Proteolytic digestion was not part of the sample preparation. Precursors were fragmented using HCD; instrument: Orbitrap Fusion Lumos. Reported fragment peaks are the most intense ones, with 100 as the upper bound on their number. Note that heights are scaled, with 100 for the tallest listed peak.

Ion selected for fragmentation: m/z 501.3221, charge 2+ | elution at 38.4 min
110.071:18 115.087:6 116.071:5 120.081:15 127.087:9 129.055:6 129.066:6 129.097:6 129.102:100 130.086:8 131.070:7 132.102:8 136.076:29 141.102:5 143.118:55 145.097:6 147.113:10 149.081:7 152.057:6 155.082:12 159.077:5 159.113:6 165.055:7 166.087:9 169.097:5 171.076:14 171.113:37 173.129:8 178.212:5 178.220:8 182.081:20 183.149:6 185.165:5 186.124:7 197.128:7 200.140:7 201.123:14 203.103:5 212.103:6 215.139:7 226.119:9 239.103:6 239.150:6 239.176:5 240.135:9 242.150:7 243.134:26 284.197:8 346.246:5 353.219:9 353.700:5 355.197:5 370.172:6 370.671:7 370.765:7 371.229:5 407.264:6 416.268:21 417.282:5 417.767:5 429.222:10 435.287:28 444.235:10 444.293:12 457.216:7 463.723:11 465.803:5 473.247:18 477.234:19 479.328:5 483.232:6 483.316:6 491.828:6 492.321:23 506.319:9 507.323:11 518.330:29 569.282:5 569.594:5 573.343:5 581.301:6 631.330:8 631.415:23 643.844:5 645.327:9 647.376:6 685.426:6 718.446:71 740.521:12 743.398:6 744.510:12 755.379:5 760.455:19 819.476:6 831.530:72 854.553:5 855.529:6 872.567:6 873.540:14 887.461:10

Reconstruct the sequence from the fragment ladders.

In neutral form, the 2+ precursor at m/z 501.3221 has a mass of 1000.630 Da.

Take water plus a proton (19.018) as the start and read the y series from the C-terminus:
y1 147.113: +128.095 = K
y3 346.246: +199.133 = a gap consistent with A + K
y4 417.282: +71.036 = A
y5 518.330: +101.048 = T
y6 631.415: +113.085 = L/I
y7 718.446: +87.031 = S
y8 831.530: +113.084 = L/I
The last y ion falls 170.11 short of MH+, which corresponds to a gap consistent with A + V, or G + L/I

Series: b; read from: N-terminus; start: a proton (1.007):
b2 171.113: +170.106 = a gap consistent with A + V, or G + L/I
b3 284.197: +113.084 = L/I
b4 371.229: +87.032 = S
b(n) 855.529: +484.300 = an unresolved gap
Gap between the last b ion and the whole peptide (MH+, less water): 128.10 = K

Sequence with mass gaps: [gap 170.106]LSLTA[gap 199.133]K. Mass does not tell L from I, so L stands for either.

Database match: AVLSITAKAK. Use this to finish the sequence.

Gap 170.106 -> AV (170.106)
Gap 199.133 -> KA (199.132)
Calculated mass 1000.628 Da; observed 1000.630 Da.

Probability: 99%
Ions assigned: 129.102 -> y1-H2O | 831.530 -> y8 | 718.446 -> y7 | 143.118 -> a2 | 171.113 -> b2 | 518.330 -> y5 | 492.321 -> prec-H2O++ | 631.415 -> y6 | 416.268 -> y8++ | 201.123 -> y2-NH3 | 147.113 -> y1 | 353.219 -> b4-H2O | 130.086 -> y1-NH3 | 284.197 -> b3 | 200.140 -> y2-H2O | 407.264 -> y8-H2O++ | 855.529 -> b9 | 465.803 -> y9++ | 346.246 -> y3 | 371.229 -> b4 | 417.282 -> y4